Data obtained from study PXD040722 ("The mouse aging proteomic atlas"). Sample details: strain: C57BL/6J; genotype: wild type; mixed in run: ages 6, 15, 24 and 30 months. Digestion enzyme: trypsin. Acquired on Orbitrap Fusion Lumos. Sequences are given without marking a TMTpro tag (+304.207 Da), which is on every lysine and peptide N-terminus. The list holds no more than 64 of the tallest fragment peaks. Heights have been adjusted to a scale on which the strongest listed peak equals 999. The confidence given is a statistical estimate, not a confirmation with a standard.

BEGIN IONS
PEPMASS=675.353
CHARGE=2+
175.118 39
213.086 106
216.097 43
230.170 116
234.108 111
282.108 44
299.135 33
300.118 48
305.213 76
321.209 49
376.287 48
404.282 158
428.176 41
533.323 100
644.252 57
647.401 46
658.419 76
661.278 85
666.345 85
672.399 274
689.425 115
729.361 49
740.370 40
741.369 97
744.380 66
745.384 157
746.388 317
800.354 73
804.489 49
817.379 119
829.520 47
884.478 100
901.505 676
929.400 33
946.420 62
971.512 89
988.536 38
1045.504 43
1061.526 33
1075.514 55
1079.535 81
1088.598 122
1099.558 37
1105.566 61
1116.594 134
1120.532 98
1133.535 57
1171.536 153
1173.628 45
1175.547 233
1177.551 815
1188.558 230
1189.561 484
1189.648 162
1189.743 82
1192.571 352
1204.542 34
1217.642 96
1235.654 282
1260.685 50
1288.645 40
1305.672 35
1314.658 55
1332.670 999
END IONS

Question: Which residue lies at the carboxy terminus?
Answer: N, asparagine.

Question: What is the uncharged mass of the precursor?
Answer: The value is 1348.691 Da, the product of (m/z − 1.00728) and 2.

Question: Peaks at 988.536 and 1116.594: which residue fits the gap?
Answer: The residue mass of glutamine (Q) is 128.059, which matches the gap of 128.058.

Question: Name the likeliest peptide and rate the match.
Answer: VERPDSQTN (confidence 0.99)

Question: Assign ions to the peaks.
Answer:
- 216.097: y2-18
- 234.108: y2
- 282.108: int(PDS-18)
- 300.118: int(PDS)
- 305.213: intact tag
- 376.287: a1
- 404.282: b1
- 428.176: int(PDSQ)
- 533.323: b2
- 644.252: y6-17
- 661.278: y6
- 666.345: precursor-18^2
- 672.399: b3-17
- 689.425: b3
- 800.354: y7-17
- 817.379: y7
- 884.478: b5-17
- 901.505: b5
- 929.400: y8-17
- 946.420: y8
- 971.512: b6-17
- 988.536: b6
- 1088.598: a7
- 1099.558: b7-17
- 1116.594: b7
- 1189.648: a8
- 1217.642: b8

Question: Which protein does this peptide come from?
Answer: ATPase family AAA domain-containing protein 3A (Atad3a, Q925I1), residues 573 to 581.